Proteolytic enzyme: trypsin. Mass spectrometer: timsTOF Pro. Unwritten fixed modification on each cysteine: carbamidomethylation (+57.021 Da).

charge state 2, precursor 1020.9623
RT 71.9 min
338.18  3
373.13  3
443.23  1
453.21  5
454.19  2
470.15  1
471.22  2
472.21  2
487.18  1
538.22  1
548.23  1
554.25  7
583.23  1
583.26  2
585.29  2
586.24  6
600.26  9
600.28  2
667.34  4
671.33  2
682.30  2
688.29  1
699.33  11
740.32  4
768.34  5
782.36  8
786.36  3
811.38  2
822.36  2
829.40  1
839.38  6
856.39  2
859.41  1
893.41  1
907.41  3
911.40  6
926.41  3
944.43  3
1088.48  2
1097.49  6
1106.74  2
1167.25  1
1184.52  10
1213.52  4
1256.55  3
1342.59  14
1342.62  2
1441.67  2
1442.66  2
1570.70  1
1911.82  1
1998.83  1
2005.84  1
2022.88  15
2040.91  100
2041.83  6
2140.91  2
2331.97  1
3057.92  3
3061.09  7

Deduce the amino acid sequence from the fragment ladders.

The precursor at m/z 1020.9623, charge 2+, has a neutral mass of 2039.910 Da.

Take water plus a proton (19.018) as the start and read the y series from the C-terminus:
y2 338.18: +319.16 = maybe R + Y; order not shown
y3 453.21: +115.03 = D
y4 554.25: +101.04 = T
y5 667.34: +113.09 = L/I
y6 782.36: +115.02 = D
y7 911.40: +129.04 = E
y8 1097.49: +186.09 = W
y9 1184.52: +87.03 = S
y11 1342.59: +158.07 = maybe A + S, or G + T; order not shown
y12 1441.67: +99.08 = V
y13 1570.70: +129.03 = E
From: last y ion; to: whole peptide (MH+); difference: 470.22 = a gap of unknown composition

The b-ion series, read from the N-terminus, with a start of 1.007 (one proton):
b(n) 471.22: +470.21 = a gap of unknown composition
b(n) 600.26: +129.04 = E
b(n) 699.33: +99.07 = V
b(n) 786.36: +87.03 = S
b(n) 944.43: +158.07 = maybe A + S, or G + T; order not shown

Joining the ladders at b 786.36 and y 1184.52: 71.04 = A

Partial sequence: [470.21 Da]EVSASWEDLTD[319.16 Da]. L = Leu or Ile.

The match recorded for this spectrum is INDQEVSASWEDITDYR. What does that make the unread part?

INDQ accounts for the 470.21 gap (calc. 470.213).
YR accounts for the 319.16 gap (calc. 319.164).
The whole peptide comes to 2039.907 Da, against 2039.910 measured.

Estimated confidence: 0.99
Ion assignments: y2 = 338.18 | y3 = 453.21 | y4 = 554.25 | y5 = 667.34 | y6 = 782.36 | y7 = 911.40 | y8 = 1097.49 | y9 = 1184.52 | y11 = 1342.59 | y12 = 1441.67 | y13 = 1570.70 | y15^2 = 907.41 | b4 = 471.22 | b5 = 600.26 | b6 = 699.33 | b7 = 786.36 | b9 = 944.43 | y7-H2O = 893.41 | b4-NH3 = 454.19 | b5-NH3 = 583.23 | b6-NH3 = 682.30 | b7-H2O = 768.34 | b8-H2O = 839.38 | b9-H2O = 926.41 | a6 = 671.33 | precursor = 2040.91 | internal DQE = 373.13 | internal NDQE = 487.18